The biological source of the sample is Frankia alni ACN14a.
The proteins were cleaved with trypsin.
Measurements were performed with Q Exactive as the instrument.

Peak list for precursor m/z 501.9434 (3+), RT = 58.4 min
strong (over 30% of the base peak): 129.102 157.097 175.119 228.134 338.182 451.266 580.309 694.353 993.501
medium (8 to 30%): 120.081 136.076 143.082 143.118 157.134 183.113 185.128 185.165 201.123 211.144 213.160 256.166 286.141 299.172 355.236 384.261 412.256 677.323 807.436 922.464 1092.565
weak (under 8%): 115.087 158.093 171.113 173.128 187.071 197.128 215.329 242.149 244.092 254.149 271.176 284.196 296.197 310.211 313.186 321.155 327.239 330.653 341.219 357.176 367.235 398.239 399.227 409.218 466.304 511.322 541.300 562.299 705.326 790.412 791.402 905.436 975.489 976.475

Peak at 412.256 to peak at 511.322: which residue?
It works out to 99.066, which fits valine (V) (residue mass 99.068).

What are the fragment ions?
175.119,y1+
338.182,y2+
451.266,y3+
580.309,y4+
694.353,y5+
807.436,y6+
922.464,y7+
993.501,y8+
1092.565,y9+
157.097,b2+
228.134,b3+
299.172,b4+
412.256,b5+
511.322,b6+
158.093,y1-NH3+
321.155,y2-NH3+
562.299,y4-H2O+
677.323,y5-NH3+
790.412,y6-NH3+
905.436,y7-NH3+
975.489,y8-H2O+
976.475,y8-NH3+
129.102,a2+
271.176,a4+
384.261,a5+
115.087,int. AA-CO
143.082,int. AA
143.118,int. VA-CO
157.134,int. AL-CO
171.113,int. VA
185.128,int. AL
185.165,int. LV-CO
187.071,int. AD
213.160,int. LV
242.149,int. VAA
244.092,int. NE
256.166,int. AAL
284.196,int. ALV
286.141,int. VAD
355.236,int. VAAL
357.176,int. LNE
399.227,int. LVAD
136.076,Y immonium

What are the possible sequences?
GVAALVADLNELYR
Chance of being right: 99%